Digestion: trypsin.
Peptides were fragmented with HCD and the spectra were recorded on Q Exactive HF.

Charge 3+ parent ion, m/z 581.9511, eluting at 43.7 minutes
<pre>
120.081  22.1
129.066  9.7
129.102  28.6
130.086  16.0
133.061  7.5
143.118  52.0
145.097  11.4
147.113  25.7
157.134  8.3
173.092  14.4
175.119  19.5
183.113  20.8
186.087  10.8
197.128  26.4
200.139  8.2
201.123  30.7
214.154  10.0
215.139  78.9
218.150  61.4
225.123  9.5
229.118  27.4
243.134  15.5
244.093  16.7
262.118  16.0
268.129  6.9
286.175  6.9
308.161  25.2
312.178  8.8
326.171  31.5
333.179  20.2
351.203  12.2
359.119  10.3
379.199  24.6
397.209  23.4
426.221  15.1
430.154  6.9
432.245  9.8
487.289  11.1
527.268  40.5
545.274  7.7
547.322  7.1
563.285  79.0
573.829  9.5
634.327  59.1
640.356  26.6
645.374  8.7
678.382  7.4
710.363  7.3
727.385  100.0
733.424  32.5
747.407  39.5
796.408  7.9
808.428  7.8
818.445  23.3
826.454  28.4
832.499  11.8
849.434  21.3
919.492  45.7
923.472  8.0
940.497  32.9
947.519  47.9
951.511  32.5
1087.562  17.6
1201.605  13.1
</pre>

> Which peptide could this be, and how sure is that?
LDDQANFNVSLTNHR
Match probability: 0.99

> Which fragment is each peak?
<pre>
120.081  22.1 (F immonium)
129.066  9.7 (?)
129.102  28.6 (?)
130.086  16.0 (?)
133.061  7.5 (?)
143.118  52.0 (?)
145.097  11.4 (?)
147.113  25.7 (?)
157.134  8.3 (?)
173.092  14.4 (?)
175.119  19.5 (y(1))
183.113  20.8 (?)
186.087  10.8 (?)
197.128  26.4 (?)
200.139  8.2 (?)
201.123  30.7 (a(2))
214.154  10.0 (?)
215.139  78.9 (?)
218.150  61.4 (?)
225.123  9.5 (?)
229.118  27.4 (b(2))
243.134  15.5 (?)
244.093  16.7 (?)
262.118  16.0 (?)
268.129  6.9 (?)
286.175  6.9 (?)
308.161  25.2 (?)
312.178  8.8 (y(2))
326.171  31.5 (?)
333.179  20.2 (?)
351.203  12.2 (?)
359.119  10.3 (DDQ internal)
379.199  24.6 (?)
397.209  23.4 (?)
426.221  15.1 (y(3))
430.154  6.9 (DDQA internal)
432.245  9.8 (?)
487.289  11.1 (?)
527.268  40.5 (y(4))
545.274  7.7 (?)
547.322  7.1 (?)
563.285  79.0 (?)
573.829  9.5 (?)
634.327  59.1 (?)
640.356  26.6 (y(5))
645.374  8.7 (?)
678.382  7.4 (?)
710.363  7.3 (y(6)-NH3)
727.385  100.0 (y(6))
733.424  32.5 (?)
747.407  39.5 (?)
796.408  7.9 (?)
808.428  7.8 (?)
818.445  23.3 (?)
826.454  28.4 (y(7))
832.499  11.8 (?)
849.434  21.3 (?)
919.492  45.7 (?)
923.472  8.0 (y(8)-NH3)
940.497  32.9 (y(8))
947.519  47.9 (?)
951.511  32.5 (?)
1087.562  17.6 (y(9))
1201.605  13.1 (y(10))
</pre>
Probably mixed in: EITALAPSTMK, 2+, precursor 581.31. Ions: y(1) 147.113, b(2) 243.134, y(3) 379.199, y(5) 563.285, y(6) 634.327, y(7) 747.407, y(8) 818.445, y(9) 919.492